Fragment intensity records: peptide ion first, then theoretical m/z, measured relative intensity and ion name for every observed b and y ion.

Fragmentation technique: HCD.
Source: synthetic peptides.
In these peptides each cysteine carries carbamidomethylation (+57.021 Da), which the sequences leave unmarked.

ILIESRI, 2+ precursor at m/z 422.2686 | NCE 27
132.102(30) [y1+]
227.175(270) [b2+]
309.184(50) [y5++]
365.727(10) [y6++]
375.235(170) [y3+]
504.278(460) [y4+]
617.362(999) [y5+]
730.446(230) [y6+]

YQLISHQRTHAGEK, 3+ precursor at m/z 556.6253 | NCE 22
147.113(10) [y1+]
292.129(270) [b2+]
405.213(60) [b3+]
463.744(20) [y8++]
532.273(20) [y9++]
575.789(150) [y10++]
632.331(290) [y11++]
632.831(140) [b10++]
688.873(999) [y12++]
752.903(80) [y13++]
761.381(30) [b13++]

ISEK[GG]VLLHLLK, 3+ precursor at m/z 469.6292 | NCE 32
147.113(410) [y1+]
187.144(30) [y3++]
201.123(220) [b2+]
255.674(60) [y4++]
260.197(340) [y2+]
373.281(250) [y3+]
510.340(430) [y4+]
517.803(140) [b8++]
539.361(270) [y8++]
572.304(70) [b4+]
603.882(140) [y9++]
623.424(370) [y5+]
647.398(999) [y10++]
671.372(170) [b5+]
736.508(519) [y6+]
784.456(190) [b6+]
835.576(430) [y7+]
1034.599(170) [b8+]
1077.714(100) [y8+]
1147.683(150) [b9+]

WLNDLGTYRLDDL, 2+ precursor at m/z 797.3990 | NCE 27
132.102(30) [y1+]
247.129(60) [y2+]
300.171(400) [b2+]
362.156(20) [y3+]
414.214(110) [b3+]
475.240(30) [y4+]
529.241(230) [b4+]
560.283(20) [b9++]
631.341(110) [y5+]
642.325(110) [b5+]
647.817(20) [y11++]
674.338(70) [b11++]
699.346(20) [b6+]
704.359(30) [y12++]
731.852(80) [b12++]
794.404(170) [y6+]
895.452(160) [y7+]
952.473(999) [y8+]
1065.557(300) [y9+]
1119.558(40) [b9+]
1180.584(240) [y10+]
1232.642(20) [b10+]
1294.627(919) [y11+]
1347.669(20) [b11+]
1407.711(170) [y12+]
1462.696(20) [b12+]

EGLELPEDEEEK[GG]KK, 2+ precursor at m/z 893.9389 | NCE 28
147.113(10) [y1+]
187.071(50) [b2+]
275.208(20) [y2+]
300.155(90) [b3+]
429.198(200) [b4+]
517.346(30) [y3+]
542.282(100) [b5+]
623.302(200) [y9++]
646.388(20) [y4+]
679.844(140) [y10++]
744.365(50) [y11++]
775.431(30) [y5+]
800.907(30) [y12++]
829.418(30) [y13++]
904.473(60) [y6+]
1019.500(50) [y7+]
1148.543(40) [y8+]
1245.596(999) [y9+]
1358.680(110) [y10+]
1487.722(30) [y11+]

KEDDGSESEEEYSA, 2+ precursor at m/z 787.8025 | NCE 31
177.087(689) [y2+]
340.150(130) [y3+]
373.172(40) [b3+]
488.199(120) [b4+]
489.188(50) [b9++]
545.220(60) [b5+]
553.710(80) [b10++]
618.231(70) [b11++]
632.252(60) [b6+]
743.279(110) [b13++]
761.295(220) [b7+]
848.327(120) [b8+]
977.369(320) [b9+]
1106.412(470) [b10+]
1235.455(999) [b11+]
1398.518(220) [b12+]

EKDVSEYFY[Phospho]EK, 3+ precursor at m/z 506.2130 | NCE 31
147.113(230) [y1+]
258.145(160) [b2+]
276.155(150) [y2+]
333.630(130) [y4++]
373.172(30) [b3+]
415.162(70) [y5++]
472.240(40) [b4+]
519.185(759) [y3+]
559.272(40) [b5+]
666.253(999) [y4+]
688.315(100) [b6+]
829.317(380) [y5+]
851.378(40) [b7+]
958.359(30) [y6+]